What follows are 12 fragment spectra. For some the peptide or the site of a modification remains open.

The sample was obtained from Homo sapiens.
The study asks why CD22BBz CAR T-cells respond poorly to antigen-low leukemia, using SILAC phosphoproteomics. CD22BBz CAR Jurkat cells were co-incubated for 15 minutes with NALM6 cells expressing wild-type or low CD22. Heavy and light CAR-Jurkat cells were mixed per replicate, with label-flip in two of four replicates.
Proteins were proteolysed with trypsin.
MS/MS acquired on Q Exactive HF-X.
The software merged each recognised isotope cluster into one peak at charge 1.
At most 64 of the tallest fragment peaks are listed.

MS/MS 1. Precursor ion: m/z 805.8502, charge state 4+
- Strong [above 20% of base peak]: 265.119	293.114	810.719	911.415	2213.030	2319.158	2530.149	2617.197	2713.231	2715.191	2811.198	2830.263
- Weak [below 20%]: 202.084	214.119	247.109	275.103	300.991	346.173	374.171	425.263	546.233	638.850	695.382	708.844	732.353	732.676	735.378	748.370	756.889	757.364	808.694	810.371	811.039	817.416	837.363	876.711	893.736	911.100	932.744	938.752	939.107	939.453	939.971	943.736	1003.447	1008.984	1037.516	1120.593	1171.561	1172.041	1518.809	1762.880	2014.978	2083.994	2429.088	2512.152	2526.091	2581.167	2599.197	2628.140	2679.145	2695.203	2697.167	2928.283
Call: EYVNSTSEES[+79.9663]HDEDEIRPVQQQDLHR
Est. probability: 0.45
Runners-up: EYVNSTS[+79.9663]EESHDEDEIRPVQQQDLHR [0.30]; EYVNST[+79.9663]SEESHDEDEIRPVQQQDLHR [0.15]; EYVNS[+79.9663]TSEESHDEDEIRPVQQQDLHR [0.05]
Protein's organism: Homo sapiens
Ion assignments, assuming the first:
y3	425.263
y9	1120.593
y10++	638.850
y11++	695.382
y12	1518.809
y13++	817.416
y14	1762.880
y15++	939.453
y16	2014.978
y21	2628.140
y21+++	876.711
y22	2715.191
y23+++	943.736
y24	2928.283
b2	293.114
y17-H3PO4	2083.994
y18-H3PO4	2213.030
y19-H3PO4++	1171.561
y20-H3PO4	2429.088
y21-H3PO4	2530.149
y22-H3PO4	2617.197
y22-H2O	2697.167
y24-H3PO4	2830.263
b2-H2O	275.103
b3-H2O	374.171
b24-H3PO4	2811.198
a2	265.119
int. NS	202.084
int. VN	214.119

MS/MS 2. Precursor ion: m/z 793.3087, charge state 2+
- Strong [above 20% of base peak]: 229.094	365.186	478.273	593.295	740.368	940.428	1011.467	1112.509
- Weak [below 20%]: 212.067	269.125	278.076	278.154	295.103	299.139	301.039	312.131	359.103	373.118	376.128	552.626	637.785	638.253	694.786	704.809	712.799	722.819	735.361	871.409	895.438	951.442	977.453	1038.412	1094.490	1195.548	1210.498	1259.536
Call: NNM[+15.9949]TAS[+79.9663]MFDLSMK
Est. probability: 0.99
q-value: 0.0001 | Stretches of unproven order: T4-A5, M12-K13
Ion assignments:
y2	278.154
y3	365.186
y4	478.273
y5	593.295
y6	740.368
y7	871.409
y8	1038.412
y10	1210.498
b2	229.094
b3	376.128
y8-H3PO4	940.428
y9-H3PO4	1011.467
y10-H3PO4	1112.509
y11-H3PO4	1259.536
b2-NH3	212.067
b3-CH4SO	312.131
b3-NH3	359.103

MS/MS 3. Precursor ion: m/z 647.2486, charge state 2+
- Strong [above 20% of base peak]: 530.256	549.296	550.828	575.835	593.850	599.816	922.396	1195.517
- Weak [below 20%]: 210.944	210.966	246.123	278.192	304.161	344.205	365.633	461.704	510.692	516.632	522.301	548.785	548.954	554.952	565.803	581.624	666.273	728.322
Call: SWGHES[+79.9663]PEER
Est. probability: 0.90
Protein's organism: Homo sapiens | Stretches of unproven order: S1-W2, G3-S6, P7-E8, E9-R10
Ion assignments:
y2	304.161
y4	530.256
y8++	510.692
y6-H3PO4	728.322
y8-H3PO4	922.396
y8-H3PO4++	461.704
b6-H3PO4	666.273
a2	246.123

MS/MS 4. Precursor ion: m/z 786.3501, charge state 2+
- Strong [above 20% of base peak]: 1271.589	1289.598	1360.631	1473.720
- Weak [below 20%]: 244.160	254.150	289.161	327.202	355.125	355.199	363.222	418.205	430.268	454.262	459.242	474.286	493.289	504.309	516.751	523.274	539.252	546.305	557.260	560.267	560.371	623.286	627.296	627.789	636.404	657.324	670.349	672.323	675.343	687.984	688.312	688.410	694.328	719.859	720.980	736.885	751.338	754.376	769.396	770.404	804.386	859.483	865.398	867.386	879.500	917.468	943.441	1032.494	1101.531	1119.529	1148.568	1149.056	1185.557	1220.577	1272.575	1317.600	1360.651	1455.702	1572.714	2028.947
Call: LAS[+79.9663]TSDIEEKENR
Est. probability: 0.98
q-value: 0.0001 | Protein's organism: Homo sapiens | Stretches of unproven order: L1-S3, N12-R13
Ion assignments:
y2	289.161
y3	418.205
y4	546.305
y5	675.343
y6	804.386
y7	917.468
y7++	459.242
y8	1032.494
y8++	516.751
y9	1119.529
y9++	560.267
y10	1220.577
y11-H3PO4	1289.598
y12-H3PO4	1360.631
b3-H3PO4	254.150
b4-H3PO4	355.199
b6-H3PO4	557.260
b11-H3PO4	1185.557

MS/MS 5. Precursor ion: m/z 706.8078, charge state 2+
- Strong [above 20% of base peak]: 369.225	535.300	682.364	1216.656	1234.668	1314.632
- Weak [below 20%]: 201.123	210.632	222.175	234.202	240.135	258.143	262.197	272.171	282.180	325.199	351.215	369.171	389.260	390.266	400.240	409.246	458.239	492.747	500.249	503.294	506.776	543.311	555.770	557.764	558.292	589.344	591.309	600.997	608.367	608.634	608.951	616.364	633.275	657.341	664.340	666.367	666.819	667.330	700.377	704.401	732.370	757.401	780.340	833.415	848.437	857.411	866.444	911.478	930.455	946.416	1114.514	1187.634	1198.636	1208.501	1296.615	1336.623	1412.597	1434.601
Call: GLSGQRT[+79.9663]PS[+79.9663]PPR
Est. probability: 0.80
Runners-up: GLS[+79.9663]GQRTPS[+79.9663]PPR [0.10]
Protein's organism: Homo sapiens
Ion assignments, assuming the first:
y2	272.171
y3	369.225
y5	633.275
b3	258.143
b7	780.340
y3-H2O	351.215
y5-H3PO4	535.300
b3-H2O	240.135
b7-H3PO4	682.364
b9-H3PO4	946.416

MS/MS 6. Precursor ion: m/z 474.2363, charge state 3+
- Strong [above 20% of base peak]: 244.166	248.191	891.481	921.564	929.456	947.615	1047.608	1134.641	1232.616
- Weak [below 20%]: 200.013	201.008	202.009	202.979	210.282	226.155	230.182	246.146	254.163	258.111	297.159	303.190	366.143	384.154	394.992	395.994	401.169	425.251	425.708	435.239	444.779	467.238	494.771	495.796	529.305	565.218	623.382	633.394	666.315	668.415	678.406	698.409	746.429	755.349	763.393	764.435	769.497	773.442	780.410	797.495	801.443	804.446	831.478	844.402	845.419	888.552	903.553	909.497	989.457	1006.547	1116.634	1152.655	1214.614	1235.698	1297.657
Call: STSGS[+79.9663]PRPAGAKPK
Est. probability: 0.95
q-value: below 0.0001 | Protein's organism: Homo sapiens | Stretches of unproven order: S1-T2, S3-S5, P6-R7, P8-K12, P13-K14
Ion assignments:
y2	244.166
y7	668.415
y9	921.564
y12	1232.616
y2-H2O	226.155
y10-H3PO4++	495.796
y11-H3PO4	1047.608
y12-H3PO4	1134.641
y12-H2O	1214.614
y13-H3PO4	1235.698
b3-H2O	258.111
int. PAGAK	425.251

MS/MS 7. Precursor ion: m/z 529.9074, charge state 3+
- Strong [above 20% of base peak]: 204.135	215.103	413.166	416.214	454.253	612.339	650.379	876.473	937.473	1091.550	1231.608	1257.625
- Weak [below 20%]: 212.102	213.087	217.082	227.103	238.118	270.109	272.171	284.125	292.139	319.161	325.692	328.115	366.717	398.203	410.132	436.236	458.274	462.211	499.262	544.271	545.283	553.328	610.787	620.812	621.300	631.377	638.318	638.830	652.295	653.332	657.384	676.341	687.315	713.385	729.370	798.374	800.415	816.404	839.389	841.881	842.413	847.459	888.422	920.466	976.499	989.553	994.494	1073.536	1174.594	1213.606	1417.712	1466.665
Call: DVTT[+79.9663]PGHSTPVPDGK
Est. probability: 0.85
Runners-up: DVT[+79.9663]TPGHSTPVPDGK [0.15]
Protein's organism: Homo sapiens | Stretches of unproven order: D1-V2, T3-T4, P10-V11, G14-K15
Ion assignments, assuming the first:
y2	204.135
y3	319.161
y4	416.214
y6	612.339
y7	713.385
y8	800.415
y9	937.473
y10	994.494
y11	1091.550
y13++	687.315
b2	215.103
y4-H2O	398.203
y11-H2O	1073.536
y12-H3PO4	1174.594
y13-H3PO4++	638.318
int. PD	213.087
int. PDG	270.109
int. PGH	292.139

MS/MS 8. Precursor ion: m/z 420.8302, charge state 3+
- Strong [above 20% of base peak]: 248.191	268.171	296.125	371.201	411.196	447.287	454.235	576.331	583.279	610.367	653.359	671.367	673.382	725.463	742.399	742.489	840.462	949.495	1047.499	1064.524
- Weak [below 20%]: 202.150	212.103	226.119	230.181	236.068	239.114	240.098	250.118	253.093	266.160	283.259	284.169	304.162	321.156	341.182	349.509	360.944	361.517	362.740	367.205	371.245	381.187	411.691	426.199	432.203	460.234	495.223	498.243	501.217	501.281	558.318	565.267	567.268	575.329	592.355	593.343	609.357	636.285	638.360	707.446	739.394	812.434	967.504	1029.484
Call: DHKS[+79.9663]NS[+79.9663]KER
Est. probability: 0.90
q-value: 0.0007 | Protein's organism: Homo sapiens | Stretches of unproven order: D1-H2, S4-K7, E8-R9
Ion assignments:
y2	304.162
b2	253.093
b3	381.187
y4-H3PO4	501.281

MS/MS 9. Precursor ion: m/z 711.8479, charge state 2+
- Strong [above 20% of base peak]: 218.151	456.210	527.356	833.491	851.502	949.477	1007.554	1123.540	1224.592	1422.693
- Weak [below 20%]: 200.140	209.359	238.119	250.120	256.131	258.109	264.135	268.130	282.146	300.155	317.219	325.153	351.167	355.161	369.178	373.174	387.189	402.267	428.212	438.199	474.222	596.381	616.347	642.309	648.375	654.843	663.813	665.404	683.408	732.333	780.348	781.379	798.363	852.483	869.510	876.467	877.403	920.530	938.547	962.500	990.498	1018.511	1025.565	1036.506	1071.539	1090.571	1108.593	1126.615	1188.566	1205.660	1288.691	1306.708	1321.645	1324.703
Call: TPTSSPASS[+79.9663]PLVAK
Est. probability: 0.80
Runners-up: TPTSSPAS[+79.9663]SPLVAK [0.20]
Protein's organism: Homo sapiens
Ion assignments, assuming the first:
y2	218.151
y3	317.219
y5	527.356
y7	781.379
y9	949.477
y10	1036.506
y11	1123.540
y12	1224.592
y13	1321.645
b3	300.155
b4	387.189
b5	474.222
b7	642.309
y2-H2O	200.140
y6-H3PO4	596.381
y7-H3PO4	683.408
y9-H3PO4	851.502
y10-H2O	1018.511
y11-H3PO4	1025.565
y12-H3PO4	1126.615
b3-H2O	282.146
b4-H2O	369.178
b5-H2O	456.210
b9-H3PO4	798.363
p	1422.693
int. SPA-H2O	238.119
int. SPA	256.131
int. PTSS	373.174

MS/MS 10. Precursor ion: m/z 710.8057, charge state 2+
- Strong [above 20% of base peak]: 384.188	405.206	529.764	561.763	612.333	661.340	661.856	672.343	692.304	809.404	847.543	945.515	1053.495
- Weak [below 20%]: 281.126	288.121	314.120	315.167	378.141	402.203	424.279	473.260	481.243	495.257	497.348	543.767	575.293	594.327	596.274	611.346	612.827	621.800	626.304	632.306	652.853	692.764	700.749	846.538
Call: ISS[+79.9663]PM[+15.9949]HPSAGGQR
Est. probability: 0.85
Protein's organism: Homo sapiens | Stretches of unproven order: I1-S3, P4-M5, S8-R13
Ion assignments:
y6	575.293
y7	672.343
y8	809.404
y8++	405.206
y10	1053.495
y11-H3PO4++	561.763

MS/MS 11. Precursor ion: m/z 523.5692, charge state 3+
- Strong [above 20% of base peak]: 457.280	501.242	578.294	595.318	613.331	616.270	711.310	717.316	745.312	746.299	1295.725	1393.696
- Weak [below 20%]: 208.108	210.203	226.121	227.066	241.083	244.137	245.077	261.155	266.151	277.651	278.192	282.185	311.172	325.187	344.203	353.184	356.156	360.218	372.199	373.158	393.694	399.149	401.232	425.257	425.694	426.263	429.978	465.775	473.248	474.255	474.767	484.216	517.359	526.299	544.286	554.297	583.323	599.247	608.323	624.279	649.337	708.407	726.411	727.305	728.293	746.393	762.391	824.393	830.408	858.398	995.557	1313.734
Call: RSQEDEISS[+79.9663]PVNK
Est. probability: 0.98
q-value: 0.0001 | Protein's organism: Homo sapiens | Stretches of unproven order: R1-S2, N12-K13
Ion assignments:
y2	261.155
y3	360.218
y4	457.280
y5	624.279
y6	711.310
y6++	356.156
y7	824.393
y10++	599.247
b2	244.137
b3	372.199
b4	501.242
b5	616.270
b6	745.312
b6++	373.158
b7	858.398
y5-H3PO4	526.299
y6-H3PO4	613.331
y7-H3PO4	726.411
b4-NH3	484.216
b6-H2O	727.305
b6-NH3	728.293
a3	344.203
a4	473.248
a6	717.316
int. ED-H2O	227.066
int. ED	245.077
int. PVN	311.172

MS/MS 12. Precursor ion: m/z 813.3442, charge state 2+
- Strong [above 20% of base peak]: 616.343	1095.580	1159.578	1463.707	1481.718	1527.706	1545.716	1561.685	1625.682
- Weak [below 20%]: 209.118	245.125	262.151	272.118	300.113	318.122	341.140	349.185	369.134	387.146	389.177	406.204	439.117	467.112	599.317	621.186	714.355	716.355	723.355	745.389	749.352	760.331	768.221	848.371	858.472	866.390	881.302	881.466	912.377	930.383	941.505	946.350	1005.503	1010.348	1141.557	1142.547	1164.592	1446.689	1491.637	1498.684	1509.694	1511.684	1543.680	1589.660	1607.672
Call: DSPQGQTT[+79.9663]DPSERK
Est. probability: 0.30
Runners-up: DSPQGQT[+79.9663]TDPSERK [0.25]; DS[+79.9663]PQGQTTDPSERK [0.05]
Ion assignments, assuming the first:
y5	616.343
y7	912.377
b9	1010.348
y5-NH3	599.317
y6-NH3	714.355
p	1625.682